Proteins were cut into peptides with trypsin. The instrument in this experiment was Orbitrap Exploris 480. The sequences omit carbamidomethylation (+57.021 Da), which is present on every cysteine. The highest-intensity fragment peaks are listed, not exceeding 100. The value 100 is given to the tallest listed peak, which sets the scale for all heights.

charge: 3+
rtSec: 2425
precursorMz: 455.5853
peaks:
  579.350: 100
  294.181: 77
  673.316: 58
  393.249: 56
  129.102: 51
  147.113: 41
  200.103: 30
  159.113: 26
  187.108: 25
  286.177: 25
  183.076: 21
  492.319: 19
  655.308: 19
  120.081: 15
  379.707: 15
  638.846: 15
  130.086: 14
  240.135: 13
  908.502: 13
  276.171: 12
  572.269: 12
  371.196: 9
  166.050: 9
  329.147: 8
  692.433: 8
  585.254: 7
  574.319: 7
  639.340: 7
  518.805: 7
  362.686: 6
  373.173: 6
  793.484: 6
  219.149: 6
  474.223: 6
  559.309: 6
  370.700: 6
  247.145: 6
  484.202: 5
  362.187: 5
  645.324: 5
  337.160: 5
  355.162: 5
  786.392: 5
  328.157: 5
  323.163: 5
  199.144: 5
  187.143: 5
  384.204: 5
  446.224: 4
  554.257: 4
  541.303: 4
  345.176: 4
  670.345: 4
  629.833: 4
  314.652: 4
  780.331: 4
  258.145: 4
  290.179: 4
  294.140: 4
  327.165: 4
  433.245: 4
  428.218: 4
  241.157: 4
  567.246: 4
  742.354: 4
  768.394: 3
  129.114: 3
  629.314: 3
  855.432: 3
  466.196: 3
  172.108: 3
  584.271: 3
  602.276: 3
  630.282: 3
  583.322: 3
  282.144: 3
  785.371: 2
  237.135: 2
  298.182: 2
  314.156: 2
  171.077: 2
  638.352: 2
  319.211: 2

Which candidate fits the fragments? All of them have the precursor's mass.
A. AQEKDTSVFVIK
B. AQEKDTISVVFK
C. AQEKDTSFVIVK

B
In terms of matched b and y ions, the counts are 11 for A, 17 for B and 11 for C.

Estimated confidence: 0.99
Peak assignments:
120.081  Imm-F
129.102  y1-H2O
130.086  y1-NH3
147.113  y1
159.113  internal SV-CO
172.108  a2
183.076  b2-NH3
187.108  internal SV
199.144  internal VV
200.103  b2
219.149  internal VF-CO
240.135  internal EK-H2O
247.145  internal VF
258.145  internal EK
276.171  y2-H2O
286.177  internal SVV
290.179  y5(2+)
294.181  y2
327.165  internal KDT-H2O
328.157  b6-H2O(2+)
329.147  b3
337.160  b6(2+)
345.176  internal KDT
355.162  internal EKD-H2O
373.173  internal EKD
393.249  y3
428.218  b8-H2O(2+)
433.245  internal SVVF
474.223  internal EKDT
492.319  y4
518.805  y9(2+)
554.257  b5-H2O
572.269  b5
574.319  y10-H2O(2+)
579.350  y5
583.322  y10(2+)
638.352  y11-H2O(2+)
638.846  y11-NH3(2+)
645.324  a6
655.308  b6-H2O
673.316  b6
692.433  y6
768.394  b7-H2O
786.392  b7
793.484  y7
908.502  y8